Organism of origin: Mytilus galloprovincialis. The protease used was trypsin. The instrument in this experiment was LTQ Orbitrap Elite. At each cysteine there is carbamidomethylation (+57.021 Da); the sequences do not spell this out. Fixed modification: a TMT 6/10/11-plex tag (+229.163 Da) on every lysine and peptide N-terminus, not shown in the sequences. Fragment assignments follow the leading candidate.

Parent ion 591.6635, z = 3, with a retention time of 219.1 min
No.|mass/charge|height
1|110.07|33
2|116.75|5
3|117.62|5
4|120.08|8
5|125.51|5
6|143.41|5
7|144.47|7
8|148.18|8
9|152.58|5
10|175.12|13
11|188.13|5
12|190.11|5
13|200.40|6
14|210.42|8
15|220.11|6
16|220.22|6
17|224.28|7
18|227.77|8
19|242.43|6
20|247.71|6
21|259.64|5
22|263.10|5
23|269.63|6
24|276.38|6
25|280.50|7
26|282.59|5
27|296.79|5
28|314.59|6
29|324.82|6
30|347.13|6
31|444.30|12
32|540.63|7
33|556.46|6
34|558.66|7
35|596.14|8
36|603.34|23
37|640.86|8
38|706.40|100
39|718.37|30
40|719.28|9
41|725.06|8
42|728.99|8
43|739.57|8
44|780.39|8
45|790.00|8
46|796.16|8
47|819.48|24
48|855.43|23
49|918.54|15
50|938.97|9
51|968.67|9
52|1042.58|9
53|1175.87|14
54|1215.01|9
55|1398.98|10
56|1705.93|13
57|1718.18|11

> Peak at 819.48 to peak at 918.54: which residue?
Measured gap 99.06 versus residue mass 99.07: a match to valine (V).

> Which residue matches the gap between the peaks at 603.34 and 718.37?
For a gap of 115.03, the match is aspartate (D), with residue mass 115.03.

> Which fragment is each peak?
175.12	y(1)
603.34	y(5)
718.37	y(6)
855.43	y(7)
444.30	b(2)
706.40	b(4)
819.48	b(5)
918.54	b(6)
263.10	internal FD
110.07	Imm-H
120.08	Imm-F

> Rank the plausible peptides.
TLFDIVHDVLTDR - secure, 99%